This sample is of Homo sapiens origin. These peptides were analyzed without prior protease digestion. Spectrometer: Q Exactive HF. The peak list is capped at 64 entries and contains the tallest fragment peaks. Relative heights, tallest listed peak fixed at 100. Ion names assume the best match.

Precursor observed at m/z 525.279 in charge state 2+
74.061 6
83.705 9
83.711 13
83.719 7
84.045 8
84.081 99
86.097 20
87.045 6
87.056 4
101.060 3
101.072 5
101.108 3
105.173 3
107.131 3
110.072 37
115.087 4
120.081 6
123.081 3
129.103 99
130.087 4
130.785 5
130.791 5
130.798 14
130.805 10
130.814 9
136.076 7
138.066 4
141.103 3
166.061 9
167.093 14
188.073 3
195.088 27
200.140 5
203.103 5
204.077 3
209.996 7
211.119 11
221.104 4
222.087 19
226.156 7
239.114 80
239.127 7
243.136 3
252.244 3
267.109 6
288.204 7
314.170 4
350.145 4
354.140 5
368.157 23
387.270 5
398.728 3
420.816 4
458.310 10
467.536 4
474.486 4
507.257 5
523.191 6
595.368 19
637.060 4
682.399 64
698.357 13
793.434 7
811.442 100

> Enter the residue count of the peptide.
A total of 9 residues.

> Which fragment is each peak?
y2+ +RL 288.204
y3+ +V 387.270
y4+ +A 458.310
y5+ +H 595.368
y6+ +S 682.399
y7+ +E 811.442
b2+ +TH 239.114
b3+ +E 368.157
y7-H2O+ 793.434
b2-H2O+ 221.104
b3-H2O+ 350.145
a1+ 74.061
a2+ 211.119
int. HE 267.109
int. HES 354.140
imm(E-H2O) 84.045
imm(L/I) 86.097
imm(H) 110.072

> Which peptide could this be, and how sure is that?
THESHAVRL, probability 99%

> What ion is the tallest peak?
The signal at m/z 811.442 corresponds to y7+, namely the last 7 residues (ESHAVRL), charge 1+.

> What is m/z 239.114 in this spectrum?
m/z 239.114: b2+, the first 2 residues (TH), charge 1+.